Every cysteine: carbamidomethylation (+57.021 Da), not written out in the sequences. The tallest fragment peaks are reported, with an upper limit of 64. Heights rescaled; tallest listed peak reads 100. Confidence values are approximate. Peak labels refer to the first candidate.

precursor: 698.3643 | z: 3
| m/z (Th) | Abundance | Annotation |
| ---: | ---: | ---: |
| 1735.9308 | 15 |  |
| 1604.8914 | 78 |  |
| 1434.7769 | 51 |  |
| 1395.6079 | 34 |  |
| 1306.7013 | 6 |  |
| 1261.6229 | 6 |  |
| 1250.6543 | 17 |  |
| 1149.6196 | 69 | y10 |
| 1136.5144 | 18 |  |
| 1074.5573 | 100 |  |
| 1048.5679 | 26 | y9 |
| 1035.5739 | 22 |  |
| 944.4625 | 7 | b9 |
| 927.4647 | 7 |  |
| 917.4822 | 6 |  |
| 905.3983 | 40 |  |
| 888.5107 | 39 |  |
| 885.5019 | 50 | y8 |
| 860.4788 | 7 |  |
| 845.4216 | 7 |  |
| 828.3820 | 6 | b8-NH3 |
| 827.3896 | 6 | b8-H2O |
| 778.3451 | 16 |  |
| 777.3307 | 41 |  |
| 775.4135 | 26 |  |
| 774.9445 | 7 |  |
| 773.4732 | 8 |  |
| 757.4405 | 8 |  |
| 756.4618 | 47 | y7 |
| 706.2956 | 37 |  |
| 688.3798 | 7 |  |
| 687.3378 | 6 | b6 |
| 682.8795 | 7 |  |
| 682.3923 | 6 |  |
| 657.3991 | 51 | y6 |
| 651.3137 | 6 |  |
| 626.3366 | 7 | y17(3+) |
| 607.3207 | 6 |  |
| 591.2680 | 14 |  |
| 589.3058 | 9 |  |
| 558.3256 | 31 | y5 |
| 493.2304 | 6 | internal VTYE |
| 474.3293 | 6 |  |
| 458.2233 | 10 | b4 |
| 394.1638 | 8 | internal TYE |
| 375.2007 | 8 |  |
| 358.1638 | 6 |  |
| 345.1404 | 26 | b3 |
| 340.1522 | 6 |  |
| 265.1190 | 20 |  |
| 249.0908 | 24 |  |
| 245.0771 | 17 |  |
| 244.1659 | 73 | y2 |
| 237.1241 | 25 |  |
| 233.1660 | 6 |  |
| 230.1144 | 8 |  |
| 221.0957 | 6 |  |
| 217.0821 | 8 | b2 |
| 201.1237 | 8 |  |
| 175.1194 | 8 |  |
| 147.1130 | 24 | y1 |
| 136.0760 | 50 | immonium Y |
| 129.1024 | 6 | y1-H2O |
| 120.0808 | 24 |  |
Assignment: TDQLTQTGVTYEVVSNIPK
Conf.: secure, 99%
Elemental formula: C91H149N23O33; Mass error: +1.1 ppm; Protein: Kinesin-like protein KIF13A isoform X1 (LOC113501815, A0A7E5WDX4); Protein positions: 1321-1339; Organism: Trichoplusia ni; Residues the ladder does not order: T1-D2, T5-Q6, T7-V9, S15-I17

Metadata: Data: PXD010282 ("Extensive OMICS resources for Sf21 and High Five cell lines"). Species in the dataset: Spodoptera frugiperda and Trichoplusia ni. Experimental condition: strain: High Five; material: cells; extract: tryptic peptides, high pH reversed-phase prefractionated; method: MaxQuant Andromeda peak list, HCD FTMS. The proteins underwent trypsin digestion. Fragment peaks have been charge-reduced to 1+ wherever their charge could be determined.